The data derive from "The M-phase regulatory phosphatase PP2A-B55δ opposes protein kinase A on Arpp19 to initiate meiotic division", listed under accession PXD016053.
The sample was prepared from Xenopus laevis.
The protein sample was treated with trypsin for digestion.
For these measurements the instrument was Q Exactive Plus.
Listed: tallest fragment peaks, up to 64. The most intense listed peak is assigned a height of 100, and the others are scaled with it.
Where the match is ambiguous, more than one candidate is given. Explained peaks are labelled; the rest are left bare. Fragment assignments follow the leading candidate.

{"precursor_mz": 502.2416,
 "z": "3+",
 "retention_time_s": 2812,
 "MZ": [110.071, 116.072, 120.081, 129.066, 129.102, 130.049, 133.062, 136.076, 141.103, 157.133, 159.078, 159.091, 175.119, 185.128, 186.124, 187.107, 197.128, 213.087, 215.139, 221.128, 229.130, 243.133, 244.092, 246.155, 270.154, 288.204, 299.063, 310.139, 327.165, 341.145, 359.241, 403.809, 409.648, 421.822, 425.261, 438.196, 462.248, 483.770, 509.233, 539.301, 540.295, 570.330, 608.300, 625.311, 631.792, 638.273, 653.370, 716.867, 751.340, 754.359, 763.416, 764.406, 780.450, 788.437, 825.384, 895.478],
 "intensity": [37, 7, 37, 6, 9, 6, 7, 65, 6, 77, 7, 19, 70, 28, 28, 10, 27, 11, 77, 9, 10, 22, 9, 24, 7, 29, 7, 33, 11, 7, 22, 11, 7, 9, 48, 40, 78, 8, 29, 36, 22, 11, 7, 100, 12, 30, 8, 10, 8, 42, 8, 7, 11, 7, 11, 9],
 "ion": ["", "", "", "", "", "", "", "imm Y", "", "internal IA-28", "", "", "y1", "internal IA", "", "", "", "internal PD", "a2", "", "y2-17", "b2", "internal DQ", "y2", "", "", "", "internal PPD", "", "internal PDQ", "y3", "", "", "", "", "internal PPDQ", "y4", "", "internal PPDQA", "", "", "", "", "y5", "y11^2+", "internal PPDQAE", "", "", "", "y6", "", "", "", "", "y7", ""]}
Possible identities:
* ELPPDQAEYCIAR: near certain, 99%
Modifications: none | Cleavages seen: 8 of 12 | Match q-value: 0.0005